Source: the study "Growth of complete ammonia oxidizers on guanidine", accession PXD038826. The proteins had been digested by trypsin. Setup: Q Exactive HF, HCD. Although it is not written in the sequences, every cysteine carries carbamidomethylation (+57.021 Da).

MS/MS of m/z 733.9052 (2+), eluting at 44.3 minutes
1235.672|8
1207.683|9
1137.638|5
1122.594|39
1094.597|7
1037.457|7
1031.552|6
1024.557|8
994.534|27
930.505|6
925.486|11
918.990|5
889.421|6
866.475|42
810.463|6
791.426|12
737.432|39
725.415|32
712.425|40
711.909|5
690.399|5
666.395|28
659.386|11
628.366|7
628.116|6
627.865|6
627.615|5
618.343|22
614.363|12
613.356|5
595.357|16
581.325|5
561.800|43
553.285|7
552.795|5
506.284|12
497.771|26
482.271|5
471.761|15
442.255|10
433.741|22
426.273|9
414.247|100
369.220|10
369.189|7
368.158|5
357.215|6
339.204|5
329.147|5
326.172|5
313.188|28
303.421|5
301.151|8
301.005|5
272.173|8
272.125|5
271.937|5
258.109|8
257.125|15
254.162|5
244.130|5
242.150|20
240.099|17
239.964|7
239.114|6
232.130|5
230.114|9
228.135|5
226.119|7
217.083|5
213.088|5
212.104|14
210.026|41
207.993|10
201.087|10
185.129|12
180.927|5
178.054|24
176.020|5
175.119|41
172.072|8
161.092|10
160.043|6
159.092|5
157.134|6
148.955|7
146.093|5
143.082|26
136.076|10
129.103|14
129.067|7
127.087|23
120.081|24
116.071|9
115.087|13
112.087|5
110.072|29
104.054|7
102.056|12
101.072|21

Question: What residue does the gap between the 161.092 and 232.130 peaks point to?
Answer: The gap comes to 71.038. The residue that fits is alanine (A), residue mass 71.037.

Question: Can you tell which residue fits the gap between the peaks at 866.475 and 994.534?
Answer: The difference is 128.059, which corresponds to glutamine (Q), residue mass 128.059.

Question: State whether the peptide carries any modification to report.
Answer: No, nothing to report.

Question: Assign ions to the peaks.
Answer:
| m/z | ion |
|---|---|
| 161.09 | y2 +AA |
| 232.13 | y3 +A |
| 254.16 | b2 +RP |
| 369.19 | b3 +D |
| 482.27 | b4 +L |
| 595.36 | b5 +L |
| 666.40 | b6 +A |
| 737.43 | b7 +A |
| 369.22 | b7++ |
| 866.48 | b8 +E |
| 433.74 | b8++ |
| 994.53 | b9 +Q |
| 497.77 | b9++ |
| 1122.59 | b10 +Q |
| 561.80 | b10++ |
| 1235.67 | b11 +L |
| 618.34 | b11++ |
| 143.08 | y2-H2O |
| 552.80 | b10-H2O++ |
| 553.29 | b10-NH3++ |
| 1094.60 | a10 |
| 1207.68 | a11 |
| 272.13 | int AAE |
| 313.19 | int QLA |
| 326.17 | int PDL |
| 329.15 | int AEQ |
| 101.07 | imm(Q) |
| 102.06 | imm(E) |
| 112.09 | imm(R-NH3) |

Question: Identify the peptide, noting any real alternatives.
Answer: RPDLLAAEQQLAAA, near certain, 99%

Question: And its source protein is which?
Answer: Outer membrane protein OprM (oprM, A0A0S4KS28), residues 279 to 292.

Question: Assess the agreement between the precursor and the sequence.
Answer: The error is +4.7 ppm relative to the theoretical m/z of 733.9017.

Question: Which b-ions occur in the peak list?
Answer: b2, b3, b4, b5, b6, b7, b8, b9, b10 and b11.